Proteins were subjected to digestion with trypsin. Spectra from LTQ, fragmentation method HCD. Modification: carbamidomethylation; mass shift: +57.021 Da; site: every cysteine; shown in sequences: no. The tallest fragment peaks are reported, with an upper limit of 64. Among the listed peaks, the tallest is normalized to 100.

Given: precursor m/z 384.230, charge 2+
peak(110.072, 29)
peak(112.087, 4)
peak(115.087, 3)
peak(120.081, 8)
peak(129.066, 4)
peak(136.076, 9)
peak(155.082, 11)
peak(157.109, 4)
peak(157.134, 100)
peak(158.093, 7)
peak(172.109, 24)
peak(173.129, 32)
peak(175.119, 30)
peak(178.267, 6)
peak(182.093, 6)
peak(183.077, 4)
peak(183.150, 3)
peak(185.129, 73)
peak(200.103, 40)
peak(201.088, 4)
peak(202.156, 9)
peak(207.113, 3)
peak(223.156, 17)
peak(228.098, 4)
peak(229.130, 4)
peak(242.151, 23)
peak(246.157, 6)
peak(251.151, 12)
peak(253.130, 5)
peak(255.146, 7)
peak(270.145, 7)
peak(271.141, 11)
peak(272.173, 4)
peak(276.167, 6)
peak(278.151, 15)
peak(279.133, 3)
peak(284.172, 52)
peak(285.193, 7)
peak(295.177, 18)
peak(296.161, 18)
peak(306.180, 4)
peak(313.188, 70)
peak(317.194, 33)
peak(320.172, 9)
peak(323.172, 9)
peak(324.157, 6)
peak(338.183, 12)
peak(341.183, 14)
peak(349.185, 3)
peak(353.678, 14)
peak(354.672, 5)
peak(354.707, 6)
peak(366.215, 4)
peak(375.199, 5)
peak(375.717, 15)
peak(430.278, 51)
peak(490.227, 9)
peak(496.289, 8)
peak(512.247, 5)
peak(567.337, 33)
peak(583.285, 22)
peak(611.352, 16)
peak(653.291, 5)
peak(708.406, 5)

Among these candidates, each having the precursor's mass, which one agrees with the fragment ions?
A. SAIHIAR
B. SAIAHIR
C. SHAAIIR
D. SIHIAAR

Result: D, SIHIAAR.

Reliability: confident
Peak annotations: y5++ at 284.172 | y4+ at 430.278 | y3+ at 317.194 | y5+ at 567.337 | a2+ at 173.129 | y1+ at 175.119 | H immonium at 110.072 | prec-NH3++ at 375.717 | b3+ at 338.183 | b3-H2O+ at 320.172 | y1-NH3+ at 158.093 | y2+ at 246.157 | R-NH3 immonium at 112.087 | y1-H2O+ at 157.109 | y2-NH3+ at 229.130